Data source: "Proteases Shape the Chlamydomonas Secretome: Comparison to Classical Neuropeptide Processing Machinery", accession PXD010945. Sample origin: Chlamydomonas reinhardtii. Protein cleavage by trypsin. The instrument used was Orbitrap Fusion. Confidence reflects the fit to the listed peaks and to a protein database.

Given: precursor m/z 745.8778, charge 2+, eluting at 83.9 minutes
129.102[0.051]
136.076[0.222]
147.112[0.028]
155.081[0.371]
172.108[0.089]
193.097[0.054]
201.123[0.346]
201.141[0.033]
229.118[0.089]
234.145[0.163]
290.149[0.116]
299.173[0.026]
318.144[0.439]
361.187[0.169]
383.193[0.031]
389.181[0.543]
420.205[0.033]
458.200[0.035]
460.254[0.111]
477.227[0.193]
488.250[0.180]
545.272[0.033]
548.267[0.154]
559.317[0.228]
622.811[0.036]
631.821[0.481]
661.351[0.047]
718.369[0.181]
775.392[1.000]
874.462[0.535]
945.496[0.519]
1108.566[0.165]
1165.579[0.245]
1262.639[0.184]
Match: DLPGYAVGGLAGGESK
Probability correct: 0.99
Competing matches: none close
Molecular formula: C65H103N17O23
Intensity explained: 88%
Cleavages seen: 13 of 15
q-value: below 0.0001
Taxon: Chlamydomonas reinhardtii
Ions assigned: [(147.11, "y1"), (234.15, "y2"), (420.21, "y4"), (477.23, "y5"), (548.27, "y6"), (661.35, "y7"), (718.37, "y8"), (775.39, "y9"), (874.46, "y10"), (945.50, "y11"), (1108.57, "y12"), (1165.58, "y13"), (1262.64, "y14"), (631.82, "y14(2+)"), (229.12, "b2"), (383.19, "b4"), (129.10, "y1-H2O"), (622.81, "y14-H2O(2+)"), (201.12, "a2"), (155.08, "int. PG"), (299.17, "int. GGLA"), (318.14, "int. PGY"), (389.18, "int. PGYA"), (488.25, "int. PGYAV"), (545.27, "int. PGYAVG"), (136.08, "imm(Y)")]